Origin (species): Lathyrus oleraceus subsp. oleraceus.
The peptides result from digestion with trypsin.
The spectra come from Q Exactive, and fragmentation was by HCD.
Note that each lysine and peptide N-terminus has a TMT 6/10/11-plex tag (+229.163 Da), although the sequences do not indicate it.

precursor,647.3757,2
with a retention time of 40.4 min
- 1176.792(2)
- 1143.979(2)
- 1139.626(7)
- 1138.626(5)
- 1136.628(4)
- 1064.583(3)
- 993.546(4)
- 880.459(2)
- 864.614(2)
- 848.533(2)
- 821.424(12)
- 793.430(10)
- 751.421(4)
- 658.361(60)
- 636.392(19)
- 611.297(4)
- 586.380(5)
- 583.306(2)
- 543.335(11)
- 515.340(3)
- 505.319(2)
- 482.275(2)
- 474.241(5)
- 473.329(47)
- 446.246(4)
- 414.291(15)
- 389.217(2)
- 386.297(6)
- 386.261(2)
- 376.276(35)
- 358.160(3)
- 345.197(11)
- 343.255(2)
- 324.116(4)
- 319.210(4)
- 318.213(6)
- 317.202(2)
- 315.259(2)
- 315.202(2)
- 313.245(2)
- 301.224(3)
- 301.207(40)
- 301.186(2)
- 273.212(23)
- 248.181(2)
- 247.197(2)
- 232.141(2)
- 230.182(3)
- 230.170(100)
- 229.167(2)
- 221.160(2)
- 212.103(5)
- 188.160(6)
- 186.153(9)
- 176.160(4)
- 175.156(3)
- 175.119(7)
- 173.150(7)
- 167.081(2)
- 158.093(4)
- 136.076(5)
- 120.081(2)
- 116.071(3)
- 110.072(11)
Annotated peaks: 376.276 -> y1; 473.329 -> y2; 636.392 -> y3; 751.421 -> y4; 880.459 -> y5; 993.546 -> y6; 301.207 -> b1; 414.291 -> b2; 543.335 -> b3; 658.361 -> b4; 821.424 -> b5; 273.212 -> a1; 386.297 -> a2; 515.340 -> a3; 793.430 -> a5; 358.160 -> int. IED; 136.076 -> imm(Y); 230.170 -> tag ion
Proposed peptide: AIEDYPK (99%)
Chemical formula: C54[13C]8H98N10[15N]2O17; Theoretical neutral mass: 1292.7382 Da; Bonds covered: 6 of 6; From protein: Class II aldolase/adducin N-terminal domain-containing protein (KIW84_056792, A0A9D4X1G3); Location: 196-202; Organism: Pisum sativum; Order not shown by the fragments: none